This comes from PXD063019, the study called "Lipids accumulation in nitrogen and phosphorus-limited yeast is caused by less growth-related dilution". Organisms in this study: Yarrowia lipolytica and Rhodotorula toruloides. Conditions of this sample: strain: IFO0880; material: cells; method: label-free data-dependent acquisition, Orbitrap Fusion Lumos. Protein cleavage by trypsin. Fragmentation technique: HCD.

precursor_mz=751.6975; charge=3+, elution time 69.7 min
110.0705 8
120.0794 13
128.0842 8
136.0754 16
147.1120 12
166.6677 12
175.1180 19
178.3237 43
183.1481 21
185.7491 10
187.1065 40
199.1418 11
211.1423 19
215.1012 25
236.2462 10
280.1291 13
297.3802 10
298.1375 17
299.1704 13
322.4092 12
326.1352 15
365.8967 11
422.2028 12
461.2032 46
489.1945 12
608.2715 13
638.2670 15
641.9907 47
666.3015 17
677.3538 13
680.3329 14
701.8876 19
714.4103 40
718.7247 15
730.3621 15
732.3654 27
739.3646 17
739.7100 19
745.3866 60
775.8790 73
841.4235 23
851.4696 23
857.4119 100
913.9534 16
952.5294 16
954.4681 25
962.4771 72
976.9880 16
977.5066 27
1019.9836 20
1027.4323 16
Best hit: DVDPLYSAYNYTHPTLVER, 0.99
PTMs: none | Calculated mass: 2252.0750 Da | Precursor mass error: -1.9 ppm | Share of listed intensity explained: 49% | Specificity: one end was not made by the enzyme | Order not fixed by the main ion series: D1-V2, A8-T12, P14-E18
Matched peaks: {"imm H": 110.0705, "imm Y": 136.0754, "y1": 175.1180, "internal-PL-CO": 183.1481, "a2": 187.1065, "internal-PL": 211.1423, "b2": 215.1012, "y16^3+": 641.9907, "y17^3+": 680.3329, "y6": 714.4103, "y12^2+": 732.3654, "y13^2+": 775.8790, "y7": 851.4696, "y14^2+": 857.4119, "y15^2+": 913.9534, "y16^2+": 962.4771, "y17^2+": 1019.9836}